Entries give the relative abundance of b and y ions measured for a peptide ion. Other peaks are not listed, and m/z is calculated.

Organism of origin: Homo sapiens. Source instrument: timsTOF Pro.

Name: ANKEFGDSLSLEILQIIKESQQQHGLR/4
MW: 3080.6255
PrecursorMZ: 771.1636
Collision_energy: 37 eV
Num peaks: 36
314.182 26 b3
345.224 57 y3
433.733 57 y7 2+
443.225 37 b4
481.733 28 b9 2+
482.283 44 y4
525.249 86 b10 2+
581.791 47 b11 2+
590.293 12 b5
605.818 70 y10 2+
610.342 40 y5
646.312 69 b12 2+
647.315 54 b6
662.360 58 y11 2+
718.902 86 y12 2+
738.401 28 y6
762.342 35 b7
782.931 54 y13 2+
823.425 50 b15 2+
839.473 40 y14 2+
849.374 19 b8
866.459 46 y7
896.015 54 y15 2+
936.509 37 b17 2+
953.491 56 y8
960.537 43 y16 2+
962.458 28 b9
1017.079 49 y17 2+
1049.490 100 b10
1060.595 71 y18 2+
1065.078 52 b19 2+
1082.534 44 y9
1117.137 11 y19 2+
1160.653 75 y20 2+
1291.616 24 b12
1404.701 23 b13

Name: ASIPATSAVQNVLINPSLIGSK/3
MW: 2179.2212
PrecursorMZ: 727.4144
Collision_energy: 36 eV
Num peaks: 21
117.576 5 y2 2+
369.213 32 b4
404.250 42 y4
517.334 46 y5
541.298 40 b6
604.366 60 y6
628.330 19 b7
699.367 12 b8
701.419 100 y7
798.436 43 b9
815.462 51 y8
870.996 41 y17 2+
926.494 19 b10
928.546 43 y9
955.041 44 y19 2+
1040.537 29 b11
1041.630 62 y10
1139.605 19 b12
1140.699 55 y11
1254.742 33 y12
1382.800 20 y13

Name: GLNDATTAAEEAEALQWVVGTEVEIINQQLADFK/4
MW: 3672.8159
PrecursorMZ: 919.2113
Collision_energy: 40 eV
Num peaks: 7
409.208 68 y3
425.227 93 y7 2+
471.220 84 b5
480.245 68 y4
572.267 48 b6
963.489 86 y8
1045.052 100 y18 2+

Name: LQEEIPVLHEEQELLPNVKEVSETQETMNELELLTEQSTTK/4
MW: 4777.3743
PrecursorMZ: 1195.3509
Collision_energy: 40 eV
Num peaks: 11
349.208 82 y3
564.299 38 y5
693.341 63 y6
753.388 100 y13 2+
794.389 79 y7
907.473 49 y8
1020.557 40 y9
1048.507 9 y18 2+
1059.583 51 b9
1149.600 42 y10
1571.793 38 b27 2+

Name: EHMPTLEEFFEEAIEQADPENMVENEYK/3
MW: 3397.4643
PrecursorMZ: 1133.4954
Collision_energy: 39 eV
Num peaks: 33
267.109 44 b2
310.176 100 y2
398.149 35 b3
553.262 33 y4
596.250 42 b5
626.779 28 y10 2+
631.282 48 b10 2+
682.304 24 y5
684.293 62 y11 2+
695.803 32 b11 2+
709.334 38 b6
719.811 46 y12 2+
760.324 26 b12 2+
781.373 30 y6
783.841 43 y13 2+
795.843 46 b13 2+
838.376 36 b7
848.362 33 y14 2+
852.385 29 b14 2+
912.413 29 y7
916.906 47 b15 2+
980.935 66 b16 2+
1016.454 25 b17 2+
1026.456 17 y8
1073.967 33 b18 2+
1114.487 24 b9
1187.015 22 b20 2+
1252.551 36 y10
1261.556 31 b10
1309.557 19 b22 2+
1359.091 12 b23 2+
1367.578 12 y11
1438.615 14 y12

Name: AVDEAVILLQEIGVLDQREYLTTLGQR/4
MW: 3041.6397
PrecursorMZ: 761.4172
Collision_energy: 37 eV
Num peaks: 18
415.182 74 b4
486.219 43 b5
574.331 39 y5
585.288 79 b6
618.838 74 y10 2+
675.378 45 y6
682.868 100 y11 2+
698.372 61 b7
811.456 72 b8
846.457 94 y14 2+
874.968 77 y15 2+
924.540 31 b9
931.510 51 y16 2+
996.031 46 y17 2+
1060.061 29 y18 2+
1173.145 41 y20 2+
1181.641 42 b11
1229.687 56 y21 2+

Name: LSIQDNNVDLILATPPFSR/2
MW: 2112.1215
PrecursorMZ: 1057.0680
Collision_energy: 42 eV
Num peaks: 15
409.219 55 y3
442.266 60 b4
557.293 49 b5
603.325 100 y5
671.336 43 b6
704.373 85 y6
775.410 43 y7
785.379 33 b7
884.447 28 b8
888.494 91 y8
1114.662 29 y10
1225.642 38 b11
1338.726 26 b12
1409.763 37 b13
1510.811 6 b14

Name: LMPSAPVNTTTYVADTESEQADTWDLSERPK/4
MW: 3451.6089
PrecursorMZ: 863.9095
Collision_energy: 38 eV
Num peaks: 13
429.217 22 b4
566.293 95 y9 2+
729.425 69 y6
831.392 71 y14 2+
844.452 41 y7
946.437 10 y16 2+
1003.951 68 y17 2+
1039.469 67 y18 2+
1089.003 58 y19 2+
1170.535 96 y20 2+
1221.059 99 y21 2+
1271.583 100 y22 2+
1604.750 10 y29 2+

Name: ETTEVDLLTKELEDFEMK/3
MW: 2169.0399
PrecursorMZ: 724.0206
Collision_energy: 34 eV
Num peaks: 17
461.188 35 b4
554.264 60 y4
584.781 40 y9 2+
635.305 21 y10 2+
669.291 49 y5
691.847 34 y11 2+
748.389 45 y12 2+
798.334 23 y6
805.903 100 y13 2+
855.437 30 y14 2+
911.418 51 y7
919.958 24 y15 2+
970.482 43 y16 2+
1021.006 22 y17 2+
1040.460 27 y8
1269.603 31 y10
1382.687 27 y11

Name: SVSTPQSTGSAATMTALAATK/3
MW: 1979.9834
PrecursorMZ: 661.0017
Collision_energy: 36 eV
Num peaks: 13
274.140 72 b3
319.198 94 y3
390.235 68 y4
472.240 36 b5
503.319 70 y5
574.356 44 y6
675.404 69 y7
687.331 52 b7
806.444 54 y8
845.400 48 b9
907.492 100 y9
932.432 33 b10
978.529 68 y10

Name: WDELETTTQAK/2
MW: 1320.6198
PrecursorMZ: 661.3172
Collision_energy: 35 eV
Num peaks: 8
431.156 66 b3
548.304 83 y5
649.352 100 y6
778.394 97 y7
891.478 50 y8
976.426 57 b8
1020.521 65 y9
1135.548 85 y10

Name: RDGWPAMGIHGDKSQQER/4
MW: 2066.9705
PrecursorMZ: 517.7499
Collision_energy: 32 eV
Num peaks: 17
329.157 44 b3
388.206 51 y6 2+
515.236 76 b4
542.760 88 y9 2+
560.279 90 y4
561.269 100 b10 2+
599.302 71 y10 2+
612.289 64 b5
627.813 71 y11 2+
647.293 90 b12 2+
647.311 79 y5
683.326 18 b6
775.406 80 y6
890.433 97 y7
947.437 73 b17 2+
947.454 65 y8
1254.619 27 y11

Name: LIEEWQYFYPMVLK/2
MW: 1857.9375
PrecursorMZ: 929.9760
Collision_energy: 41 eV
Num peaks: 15
227.175 61 b2
260.197 100 y2
356.218 39 b3
359.265 44 y3
485.261 51 b4
587.359 68 y5
671.340 42 b5
750.422 94 y6
799.398 31 b6
897.490 51 y7
962.462 61 b7
1060.554 39 y8
1109.530 35 b8
1188.612 42 y9
1374.692 27 y10